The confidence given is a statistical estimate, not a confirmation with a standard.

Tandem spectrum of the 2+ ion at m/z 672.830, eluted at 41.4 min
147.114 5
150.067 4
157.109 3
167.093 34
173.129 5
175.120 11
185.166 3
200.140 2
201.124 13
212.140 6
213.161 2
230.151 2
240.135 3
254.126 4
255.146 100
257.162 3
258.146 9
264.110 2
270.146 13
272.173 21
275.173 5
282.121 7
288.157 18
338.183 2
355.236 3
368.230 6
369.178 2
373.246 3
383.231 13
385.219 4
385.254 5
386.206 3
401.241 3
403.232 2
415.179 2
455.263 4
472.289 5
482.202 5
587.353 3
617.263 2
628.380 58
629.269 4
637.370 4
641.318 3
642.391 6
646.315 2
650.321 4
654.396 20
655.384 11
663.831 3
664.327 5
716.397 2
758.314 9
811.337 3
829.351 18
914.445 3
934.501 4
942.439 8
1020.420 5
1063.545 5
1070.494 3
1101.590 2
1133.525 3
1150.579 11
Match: H(cam)SEAFEALQQK
Estimated probability: 0.50
Could also be: (cam)-HSEAFEALQQK (prob. 0.40)
Localization is not certain.
Precursor neutral mass: 1343.645 Da
Fragment assignments (top candidate):
147.114,y1
167.093,a1
254.126,a2
257.162,y2-H2O
258.146,y2-NH3
264.110,b2-H2O
275.173,y2
282.121,b2
385.219,y3-H2O
386.206,y3-NH3
403.232,y3
415.179,b7²⁺
482.202,b4
587.353,y5
629.269,b5
663.831,precursor-H2O²⁺
664.327,precursor-NH3²⁺
716.397,y6
758.314,b6
811.337,b7-H2O
829.351,b7
914.445,a8
934.501,y8
942.439,b8
1063.545,y9
1070.494,b9
1150.579,y10

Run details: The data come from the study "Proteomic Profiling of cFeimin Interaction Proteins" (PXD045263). Organism: Homo sapiens. Sample conditions: strain: HSkMC; material: skeletal muscle cells; genotype: overexpression of Flag-tagged cFeimin; treatment: adenoviral infection; bait Flag-cFeimin; time: 48 h differentiation; extract: anti-Flag (DYKDDDK) agarose pull-down; fraction: gel region 50-75 kDa. The protease here was trypsin. Fragmentation was carried out by HCD, with Orbitrap Fusion as the instrument.